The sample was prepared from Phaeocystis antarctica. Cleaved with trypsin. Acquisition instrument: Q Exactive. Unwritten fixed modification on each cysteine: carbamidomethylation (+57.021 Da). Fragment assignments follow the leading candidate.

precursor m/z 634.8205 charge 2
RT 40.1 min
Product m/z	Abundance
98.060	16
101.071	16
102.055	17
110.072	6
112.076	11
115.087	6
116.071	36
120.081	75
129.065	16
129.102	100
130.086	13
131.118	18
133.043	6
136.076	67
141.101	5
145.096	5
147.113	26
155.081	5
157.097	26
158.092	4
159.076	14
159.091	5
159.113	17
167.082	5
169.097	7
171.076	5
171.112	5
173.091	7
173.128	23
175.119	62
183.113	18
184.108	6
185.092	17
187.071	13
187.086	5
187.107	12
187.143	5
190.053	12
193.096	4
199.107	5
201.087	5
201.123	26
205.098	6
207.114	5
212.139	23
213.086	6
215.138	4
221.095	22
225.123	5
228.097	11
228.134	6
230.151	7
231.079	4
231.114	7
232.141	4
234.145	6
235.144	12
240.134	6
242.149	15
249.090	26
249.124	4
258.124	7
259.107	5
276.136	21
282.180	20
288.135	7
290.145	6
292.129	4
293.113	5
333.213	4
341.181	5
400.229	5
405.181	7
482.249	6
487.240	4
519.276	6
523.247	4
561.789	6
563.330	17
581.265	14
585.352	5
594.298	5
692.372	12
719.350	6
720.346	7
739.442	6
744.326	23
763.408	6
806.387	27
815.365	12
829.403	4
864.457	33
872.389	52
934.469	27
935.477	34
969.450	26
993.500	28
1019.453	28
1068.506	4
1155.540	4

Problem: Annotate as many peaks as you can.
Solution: F immonium at 120.081, y1 at 175.119, y8 at 864.457, y9 at 993.500, b2-64 at 212.139, b2 at 276.136, E immonium at 102.055, y5 at 563.330, y6 at 692.372, b2-18 at 258.124, b3 at 405.181, y7 at 763.408, b3-64 at 341.181, y2 at 232.141, y1-17 at 158.092

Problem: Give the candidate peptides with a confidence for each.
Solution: {"M(+15.99)KETAEAFLGR": "98%"}